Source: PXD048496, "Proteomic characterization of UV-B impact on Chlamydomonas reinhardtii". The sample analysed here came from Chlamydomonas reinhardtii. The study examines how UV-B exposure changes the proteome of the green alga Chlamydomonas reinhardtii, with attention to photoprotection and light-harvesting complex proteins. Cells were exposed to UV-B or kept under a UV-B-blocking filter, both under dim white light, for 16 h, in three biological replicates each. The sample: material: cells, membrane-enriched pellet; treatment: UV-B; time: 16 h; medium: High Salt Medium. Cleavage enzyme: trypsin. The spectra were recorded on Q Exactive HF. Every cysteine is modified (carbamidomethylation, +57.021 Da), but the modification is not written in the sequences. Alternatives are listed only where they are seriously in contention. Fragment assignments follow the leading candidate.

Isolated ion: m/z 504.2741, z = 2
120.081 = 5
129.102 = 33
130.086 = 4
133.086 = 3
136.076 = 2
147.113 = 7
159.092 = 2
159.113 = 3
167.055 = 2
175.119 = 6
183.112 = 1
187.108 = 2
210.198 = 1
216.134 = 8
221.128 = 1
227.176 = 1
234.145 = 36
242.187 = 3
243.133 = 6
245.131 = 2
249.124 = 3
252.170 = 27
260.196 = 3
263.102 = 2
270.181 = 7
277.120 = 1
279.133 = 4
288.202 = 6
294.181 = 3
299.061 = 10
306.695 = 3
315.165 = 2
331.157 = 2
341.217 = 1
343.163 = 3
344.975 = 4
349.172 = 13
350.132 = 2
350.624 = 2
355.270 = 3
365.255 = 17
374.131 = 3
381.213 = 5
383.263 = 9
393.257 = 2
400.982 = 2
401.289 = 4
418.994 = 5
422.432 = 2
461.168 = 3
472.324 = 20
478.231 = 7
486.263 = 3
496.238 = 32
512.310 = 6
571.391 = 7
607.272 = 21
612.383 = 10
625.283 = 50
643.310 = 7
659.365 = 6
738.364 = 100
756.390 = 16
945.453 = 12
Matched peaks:
147.113: y1
234.145: y2
349.172: y3
496.238: y4
625.283: y5
738.364: y6
270.181: b2
383.263: b3
512.310: b4
659.365: b5
129.102: y1-H2O
130.086: y1-NH3
216.134: y2-H2O
331.157: y3-H2O
478.231: y4-H2O
607.272: y5-H2O
252.170: b2-H2O
365.255: b3-H2O
756.390: b6-H2O
242.187: a2
355.270: a3
243.133: int LE
249.124: int EF-CO
263.102: int FD
277.120: int EF
350.132: int FDS
120.081: immonium F
Best match: (fo)-LKLEFDSK
Probability: 90%
Modifications: formylation on the N-terminus; Elemental formula: C46H74N10O15; Intensity explained: 74%; Backbone bonds with an ion: 6 of 7; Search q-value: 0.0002; Measured neutral mass: 1006.534 Da; Residues whose order the peaks leave open: L1-K2